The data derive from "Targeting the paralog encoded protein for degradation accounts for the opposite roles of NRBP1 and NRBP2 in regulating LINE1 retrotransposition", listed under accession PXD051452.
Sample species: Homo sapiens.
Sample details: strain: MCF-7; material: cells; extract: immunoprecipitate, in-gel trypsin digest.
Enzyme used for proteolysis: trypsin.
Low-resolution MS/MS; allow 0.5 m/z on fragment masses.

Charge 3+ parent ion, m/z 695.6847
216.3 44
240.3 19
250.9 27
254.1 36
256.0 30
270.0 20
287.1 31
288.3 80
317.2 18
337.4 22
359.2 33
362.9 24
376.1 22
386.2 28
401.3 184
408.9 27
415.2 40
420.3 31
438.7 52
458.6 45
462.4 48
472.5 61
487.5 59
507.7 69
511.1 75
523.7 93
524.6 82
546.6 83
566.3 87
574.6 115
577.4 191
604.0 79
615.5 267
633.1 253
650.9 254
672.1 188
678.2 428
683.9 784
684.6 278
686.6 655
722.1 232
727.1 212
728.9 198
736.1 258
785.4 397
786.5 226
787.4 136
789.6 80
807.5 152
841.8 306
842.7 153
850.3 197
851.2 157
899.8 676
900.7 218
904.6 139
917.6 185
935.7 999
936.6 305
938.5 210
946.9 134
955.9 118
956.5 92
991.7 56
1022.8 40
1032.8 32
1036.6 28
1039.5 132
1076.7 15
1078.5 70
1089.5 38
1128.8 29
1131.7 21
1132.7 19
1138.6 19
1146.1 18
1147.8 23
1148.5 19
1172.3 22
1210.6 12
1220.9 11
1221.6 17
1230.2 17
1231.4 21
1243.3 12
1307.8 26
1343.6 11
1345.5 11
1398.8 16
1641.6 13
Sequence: SQAVQEHASTNM[Oxidation]GLE[Methyl]AIIR
Estimated confidence: 90%
Monoisotopic mass: 2084.0321 Da | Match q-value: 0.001 | From protein: Nuclear receptor corepressor 2 (NCOR2, Q9Y618) | Protein's organism: Homo sapiens | Residues the ladder does not order: S1-Q2, Q5-E6, H7-S9, G13-L14
Assignments: 288.3 y2, 401.3 y3, 472.5 y4, 615.5 y5, 785.4 y7, 523.7 y9^2, 1147.8 y10, 574.6 y10^2, 722.1 y13^2, 850.3 y15^2, 935.7 y17^2, 216.3 b2, 287.1 b3, 386.2 b4, 938.5 b9, 1039.5 b10, 577.4 b11^2, 650.9 b12^2, 736.1 b14^2, 807.5 b15^2, 955.9 b18^2, 727.1 b14-H2O^2, 946.9 b18-H2O^2, 899.8 b17^2 or y16^2